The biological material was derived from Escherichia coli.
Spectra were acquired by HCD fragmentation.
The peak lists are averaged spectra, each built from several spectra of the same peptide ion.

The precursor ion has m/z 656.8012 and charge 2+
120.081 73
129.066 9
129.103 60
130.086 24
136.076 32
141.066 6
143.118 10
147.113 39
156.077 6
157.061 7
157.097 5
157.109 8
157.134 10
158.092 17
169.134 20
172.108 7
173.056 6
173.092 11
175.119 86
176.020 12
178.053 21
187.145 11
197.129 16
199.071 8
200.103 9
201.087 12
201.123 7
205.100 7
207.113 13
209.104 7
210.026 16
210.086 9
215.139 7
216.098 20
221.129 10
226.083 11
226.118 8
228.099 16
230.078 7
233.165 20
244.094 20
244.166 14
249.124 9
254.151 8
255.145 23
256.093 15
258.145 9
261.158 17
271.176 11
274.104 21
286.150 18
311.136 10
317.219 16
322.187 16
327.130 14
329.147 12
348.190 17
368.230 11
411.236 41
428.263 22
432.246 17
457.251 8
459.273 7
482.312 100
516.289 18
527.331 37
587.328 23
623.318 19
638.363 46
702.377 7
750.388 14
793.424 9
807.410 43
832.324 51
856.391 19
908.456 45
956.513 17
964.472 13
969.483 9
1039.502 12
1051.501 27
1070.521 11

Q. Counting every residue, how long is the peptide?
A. The peptide has 13 residues.

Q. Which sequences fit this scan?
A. N[Deamidated]GTMTGYAGGVQR
Chance of being right: 99%

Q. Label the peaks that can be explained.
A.
- y1, 175.12
- y9, 908.46
- y8, 807.41
- immonium Y, 136.08
- y6, 587.33
- b3, 274.10
- y5, 516.29
- y2-NH3, 286.15
- y1-NH3, 158.09
- b3-H2O, 256.09
- y7, 750.39
- y10, 1039.50
- y1-H2O, 157.11
- y4, 459.27
- b2, 173.06

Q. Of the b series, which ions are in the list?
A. b2 and b3.

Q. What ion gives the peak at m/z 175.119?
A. The signal at m/z 175.119 is annotated y1: the last residue (R), charge 1+.